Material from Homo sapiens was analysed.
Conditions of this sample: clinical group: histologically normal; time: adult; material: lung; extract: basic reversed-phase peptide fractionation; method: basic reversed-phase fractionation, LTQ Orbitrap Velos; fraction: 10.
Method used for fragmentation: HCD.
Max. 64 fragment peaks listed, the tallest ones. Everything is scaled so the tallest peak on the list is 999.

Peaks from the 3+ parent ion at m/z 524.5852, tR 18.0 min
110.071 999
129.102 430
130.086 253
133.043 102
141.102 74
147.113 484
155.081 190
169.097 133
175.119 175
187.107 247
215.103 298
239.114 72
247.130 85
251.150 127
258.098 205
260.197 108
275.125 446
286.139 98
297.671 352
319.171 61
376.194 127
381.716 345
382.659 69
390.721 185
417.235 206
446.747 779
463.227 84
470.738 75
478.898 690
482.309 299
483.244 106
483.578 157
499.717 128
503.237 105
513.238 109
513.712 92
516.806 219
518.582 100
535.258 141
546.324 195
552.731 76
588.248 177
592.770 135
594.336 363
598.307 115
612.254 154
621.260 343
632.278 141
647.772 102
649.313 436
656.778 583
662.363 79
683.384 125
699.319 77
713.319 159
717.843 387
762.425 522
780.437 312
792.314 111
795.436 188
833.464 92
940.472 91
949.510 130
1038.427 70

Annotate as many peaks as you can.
{"y1 +K": 147.113, "y2 +L": 260.197, "y5 +SQA": 546.324, "y6 +H": 683.384, "y7 +P": 780.437, "y7++": 390.721, "y8 +C[Carbamidomethyl]": 940.472, "y8++": 470.738, "y9++ +E": 535.258, "y10++ +D": 592.770, "y11++ +L": 649.313, "y12++ +H": 717.843, "y12+++": 478.898, "b2 +HH": 275.125, "b4 +LD": 503.237, "b5 +E": 632.278, "b6 +C[Carbamidomethyl]": 792.314, "b8++ +PH": 513.712, "b10++ +SQ": 621.260, "b11++ +A": 656.778, "b12++ +L": 713.319, "y1-H2O": 129.102, "y1-NH3": 130.086, "y7-H2O": 762.425, "y7-H2O++": 381.716, "b10-H2O++": 612.254, "b11-H2O++": 647.772, "a2": 247.130, "prec-H2O+++": 518.582, "int(HL)": 251.150, "H immonium": 110.071, "C(cam) immonium": 133.043}

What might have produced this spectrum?
1. HHLDEC[Carbamidomethyl]PHSQALK (confident)